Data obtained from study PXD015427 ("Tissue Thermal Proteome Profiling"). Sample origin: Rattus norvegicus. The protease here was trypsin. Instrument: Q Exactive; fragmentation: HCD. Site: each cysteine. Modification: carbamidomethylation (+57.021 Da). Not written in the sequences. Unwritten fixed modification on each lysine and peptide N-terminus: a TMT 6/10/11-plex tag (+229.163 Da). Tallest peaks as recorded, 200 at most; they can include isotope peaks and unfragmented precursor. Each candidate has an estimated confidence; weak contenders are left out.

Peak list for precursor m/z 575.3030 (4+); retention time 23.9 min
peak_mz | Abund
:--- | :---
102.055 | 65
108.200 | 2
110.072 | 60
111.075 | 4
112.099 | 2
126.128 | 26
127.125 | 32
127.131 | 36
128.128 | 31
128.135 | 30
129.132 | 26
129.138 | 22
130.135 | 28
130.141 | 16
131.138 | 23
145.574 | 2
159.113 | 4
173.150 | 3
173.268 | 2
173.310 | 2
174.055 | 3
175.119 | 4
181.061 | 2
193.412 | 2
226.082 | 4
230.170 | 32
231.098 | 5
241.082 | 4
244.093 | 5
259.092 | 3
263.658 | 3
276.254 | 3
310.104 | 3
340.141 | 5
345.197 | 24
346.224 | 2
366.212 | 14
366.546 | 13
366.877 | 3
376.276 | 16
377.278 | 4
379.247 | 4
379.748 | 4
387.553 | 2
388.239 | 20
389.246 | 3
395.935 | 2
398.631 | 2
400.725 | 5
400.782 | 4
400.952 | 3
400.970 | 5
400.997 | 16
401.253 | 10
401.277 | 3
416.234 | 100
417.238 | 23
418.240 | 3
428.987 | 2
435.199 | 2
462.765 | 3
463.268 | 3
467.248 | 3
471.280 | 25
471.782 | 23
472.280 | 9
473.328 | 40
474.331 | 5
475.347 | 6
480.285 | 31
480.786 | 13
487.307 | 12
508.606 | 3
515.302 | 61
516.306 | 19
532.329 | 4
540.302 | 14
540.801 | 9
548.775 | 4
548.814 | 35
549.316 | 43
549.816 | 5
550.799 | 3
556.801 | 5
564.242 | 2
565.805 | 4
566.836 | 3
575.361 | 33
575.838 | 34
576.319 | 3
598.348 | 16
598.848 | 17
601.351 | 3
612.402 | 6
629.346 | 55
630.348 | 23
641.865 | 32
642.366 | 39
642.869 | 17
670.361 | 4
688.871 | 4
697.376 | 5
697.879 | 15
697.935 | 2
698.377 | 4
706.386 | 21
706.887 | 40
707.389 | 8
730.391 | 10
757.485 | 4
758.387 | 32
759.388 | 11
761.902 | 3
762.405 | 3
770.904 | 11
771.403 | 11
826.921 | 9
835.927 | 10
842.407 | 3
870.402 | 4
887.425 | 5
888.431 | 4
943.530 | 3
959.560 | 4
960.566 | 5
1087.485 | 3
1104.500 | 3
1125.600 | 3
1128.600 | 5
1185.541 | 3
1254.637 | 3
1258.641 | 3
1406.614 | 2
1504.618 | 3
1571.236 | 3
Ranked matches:
1. DAVNEEESVHW[Oxidation]QRPK (prob. 0.90)
Mass error: +1.0 ppm
Backbone bonds with an ion: 13 of 14
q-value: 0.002
Observed mass: 2297.183 Da
Residues the ladder does not order: Q12-R13
Ions assigned: [(102.06, "immonium E"), (110.07, "immonium H"), (111.08, "immonium H isotope"), (126.13, "tag reporter"), (127.13, "tag reporter"), (127.13, "tag reporter"), (128.13, "tag reporter"), (128.14, "tag reporter"), (129.13, "tag reporter"), (129.14, "tag reporter"), (130.14, "tag reporter"), (130.14, "tag reporter"), (131.14, "tag reporter"), (226.08, "internal-NE-H2O"), (230.17, "intact tag"), (231.10, "internal-EE-CO"), (241.08, "internal-EE-H2O"), (244.09, "internal-NE"), (259.09, "internal-EE"), (340.14, "internal-HW[Oxidation]"), (345.20, "b1"), (366.21, "y6 3+"), (366.55, "y6 3+ isotope"), (366.88, "y6 3+ 2nd isotope"), (376.28, "y1"), (377.28, "y1 isotope"), (379.25, "y4 2+"), (379.75, "y4 2+ isotope"), (388.24, "a2"), (389.25, "a2 isotope"), (416.23, "b2"), (417.24, "b2 isotope"), (418.24, "b2 2nd isotope"), (473.33, "y2"), (474.33, "y2 isotope"), (480.29, "y5 2+"), (480.79, "y5 2+ isotope"), (487.31, "a3"), (515.30, "b3"), (516.31, "b3 isotope"), (540.30, "y6-NH3 2+"), (540.80, "y6-NH3 2+ isotope"), (548.81, "y6 2+"), (549.32, "y6 2+ isotope"), (549.82, "y6 2+ 2nd isotope"), (598.35, "y7 2+"), (598.85, "y7 2+ isotope"), (601.35, "a4"), (612.40, "y3-NH3"), (629.35, "b4"), (630.35, "b4 isotope"), (641.87, "y8 2+"), (642.37, "y8 2+ isotope"), (642.87, "y8 2+ 2nd isotope"), (697.38, "y9-H2O 2+"), (697.88, "y9-NH3 2+"), (698.38, "y9-NH3 2+ isotope"), (706.39, "y9 2+"), (730.39, "a5"), (757.49, "y4"), (758.39, "b5"), (759.39, "b5 isotope"), (761.90, "y10-H2O 2+"), (762.41, "y10-H2O 2+ isotope"), (770.90, "y10 2+"), (771.40, "y10 2+ isotope"), (826.92, "y11-NH3 2+"), (870.40, "b6-NH3"), (887.43, "b6"), (888.43, "b6 isotope"), (959.56, "y5"), (1185.54, "b9-NH3")]